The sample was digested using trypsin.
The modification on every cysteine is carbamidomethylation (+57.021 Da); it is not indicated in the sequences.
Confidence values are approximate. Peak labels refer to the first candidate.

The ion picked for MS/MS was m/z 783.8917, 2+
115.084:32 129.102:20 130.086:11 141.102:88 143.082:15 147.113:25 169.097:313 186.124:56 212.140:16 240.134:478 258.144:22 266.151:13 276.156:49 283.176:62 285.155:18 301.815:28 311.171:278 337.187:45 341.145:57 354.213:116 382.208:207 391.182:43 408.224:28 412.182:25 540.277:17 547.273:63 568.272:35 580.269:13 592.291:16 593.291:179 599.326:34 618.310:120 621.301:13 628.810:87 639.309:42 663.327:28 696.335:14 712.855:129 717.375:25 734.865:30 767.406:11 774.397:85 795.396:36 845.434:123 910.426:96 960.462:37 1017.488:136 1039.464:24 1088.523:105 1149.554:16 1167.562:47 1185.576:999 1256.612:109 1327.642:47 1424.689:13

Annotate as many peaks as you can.
y13	1185.58
b3	240.13
int(AP)	169.10
b4	311.17
b5	382.21
y13^2	593.29
y11	1017.49
y16^2	712.86
y9	845.43
y6	618.31
a5	354.21
y14	1256.61
y12	1088.52
int(AP-CO)	141.10
y14^2	628.81
y8	774.40
y5	547.27
a4	283.18
int(PAGD)	341.15
y2	276.16
y13-H2O	1167.56
y15	1327.64
int(PAAP)	337.19
y3	391.18
y10	960.46
int(PAAPA)	408.22
y7	717.38
int(PAGDA)	412.18
y1	147.11
y2-H2O	258.14
y1-H2O	129.10
int(GVAG)	285.16
a3	212.14
b2	143.08
y16	1424.69
y1-NH3	130.09

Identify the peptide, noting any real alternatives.
AAPAAPAGDAGVAGVDEK
Probability: 99%

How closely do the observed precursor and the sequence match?
The error is +0.2 ppm relative to the theoretical m/z of 783.8916.

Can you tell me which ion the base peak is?
That peak, m/z 1185.576, is y13: the last 13 residues (PAGDAGVAGVDEK), charge 1+.

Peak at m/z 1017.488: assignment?
The identity of the m/z 1017.488 peak is y11: the last 11 residues (GDAGVAGVDEK), charge 1+.

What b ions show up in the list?
b2, b3, b4 and b5.